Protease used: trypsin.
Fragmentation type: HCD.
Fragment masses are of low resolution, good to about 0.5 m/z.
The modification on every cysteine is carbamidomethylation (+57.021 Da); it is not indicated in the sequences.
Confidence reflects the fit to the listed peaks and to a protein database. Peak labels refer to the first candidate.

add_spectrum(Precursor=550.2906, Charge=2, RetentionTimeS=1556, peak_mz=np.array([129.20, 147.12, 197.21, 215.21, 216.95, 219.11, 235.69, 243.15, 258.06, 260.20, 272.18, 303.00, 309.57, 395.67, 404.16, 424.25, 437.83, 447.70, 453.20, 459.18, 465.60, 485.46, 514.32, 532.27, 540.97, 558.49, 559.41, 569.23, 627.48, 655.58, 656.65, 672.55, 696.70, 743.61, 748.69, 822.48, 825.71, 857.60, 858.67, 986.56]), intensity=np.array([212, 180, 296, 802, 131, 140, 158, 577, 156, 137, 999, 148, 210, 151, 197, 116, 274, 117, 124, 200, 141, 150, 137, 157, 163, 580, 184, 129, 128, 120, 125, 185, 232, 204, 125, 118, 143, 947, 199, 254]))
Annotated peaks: 147.12 [y1]; 260.20 [y2]; 404.16 [y4]; 558.49 [y6]; 672.55 [y7]; 857.60 [y9]; 986.56 [y10]; 243.15 [b2]; 129.20 [y1-H2O]; 822.48 [b9-H2O]; 215.21 [a2]; 272.18 [a3]; 559.41 [y6 iso1]; 858.67 [y9 iso1]
Interpretation: LEGQNPGGSIK
Reliability: firm, 99%
Runners-up: none
Modified residues: none
Molecular formula: C46H78N14O17
Share of listed intensity explained: 57%
Organism: Deinococcus radiodurans
Observed mass: 1098.567 Da
Order not shown by the fragments: G3-Q4, P6-G7, G8-S9